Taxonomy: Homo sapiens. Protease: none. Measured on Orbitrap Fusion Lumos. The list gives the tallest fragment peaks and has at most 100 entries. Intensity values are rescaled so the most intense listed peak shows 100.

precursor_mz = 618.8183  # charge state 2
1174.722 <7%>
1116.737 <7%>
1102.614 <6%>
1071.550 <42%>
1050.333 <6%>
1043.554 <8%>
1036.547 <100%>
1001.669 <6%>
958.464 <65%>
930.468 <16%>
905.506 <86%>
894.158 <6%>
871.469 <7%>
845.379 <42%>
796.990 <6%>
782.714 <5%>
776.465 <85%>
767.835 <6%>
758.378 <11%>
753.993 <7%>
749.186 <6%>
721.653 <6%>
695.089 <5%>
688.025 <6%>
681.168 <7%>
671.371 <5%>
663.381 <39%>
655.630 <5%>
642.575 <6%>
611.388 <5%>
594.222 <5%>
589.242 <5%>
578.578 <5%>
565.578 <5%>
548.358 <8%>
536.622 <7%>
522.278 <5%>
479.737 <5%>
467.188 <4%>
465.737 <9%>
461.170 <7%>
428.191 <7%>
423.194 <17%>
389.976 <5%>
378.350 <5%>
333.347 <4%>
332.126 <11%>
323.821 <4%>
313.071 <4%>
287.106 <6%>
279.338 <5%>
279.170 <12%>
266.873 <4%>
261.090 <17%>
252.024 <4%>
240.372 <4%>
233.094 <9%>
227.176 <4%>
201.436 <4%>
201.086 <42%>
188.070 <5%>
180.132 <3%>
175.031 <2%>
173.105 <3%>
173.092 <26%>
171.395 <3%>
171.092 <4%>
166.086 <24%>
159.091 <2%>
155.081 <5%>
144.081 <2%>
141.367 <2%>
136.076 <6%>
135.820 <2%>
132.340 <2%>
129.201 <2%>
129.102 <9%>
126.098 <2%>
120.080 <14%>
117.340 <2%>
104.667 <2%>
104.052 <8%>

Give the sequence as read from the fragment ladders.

The precursor's neutral mass is 1235.622 Da, given m/z 618.8183 and charge 2+.

y series read C-terminus first; origin at water plus a proton (19.018):
y1 166.086: +147.068 = F
y2 279.170: +113.084 = L/I
y4 548.358: +269.188 = maybe L/I + R; order not shown
y5 663.381: +115.023 = D
y6 776.465: +113.084 = L/I
y7 905.506: +129.041 = E
y8 1036.547: +131.041 = M
How far from the last y ion to MH+? 200.08 = maybe A + E; order not shown

We read the b series from the N-terminus, starting from a proton (1.007):
b2 201.086: +200.079 = maybe A + E, or C + P; order not shown
b3 332.126: +131.040 = M
b4 461.170: +129.044 = E
b 845.379: +384.209 = an unread stretch
b 958.464: +113.085 = L/I
b 1071.550: +113.086 = L/I
Whole peptide (MH+, less water) minus the last b ion: 147.07 = F

Given the precursor mass, the b ion at 845.379 and the y ion at 548.358 break bonds that are 156.10 apart: R

Partial sequence: <200.079>MELDRLLF. Leu and Ile weigh the same, so both are written L.

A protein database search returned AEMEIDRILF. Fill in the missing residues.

200.079: AE, 200.080 by calculation
The peptide's calculated mass is 1235.622 Da.

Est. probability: 0.99
Ion assignments: 1036.547 y8+, 905.506 y7+, 776.465 y6+, 958.464 b8+, 1071.550 b9+, 845.379 b7+, 201.086 b2+, 663.381 y5+, 173.092 a2+, 166.086 y1+, 423.194 b7++, 261.090 internal EM, 930.468 a8+, 120.080 imm F, 279.170 y2+, 332.126 b3+, 233.094 internal EM-CO, 548.358 y4+, 104.052 imm M, 1043.554 a9+, 461.170 b4+, 479.737 b8++, 227.176 internal IL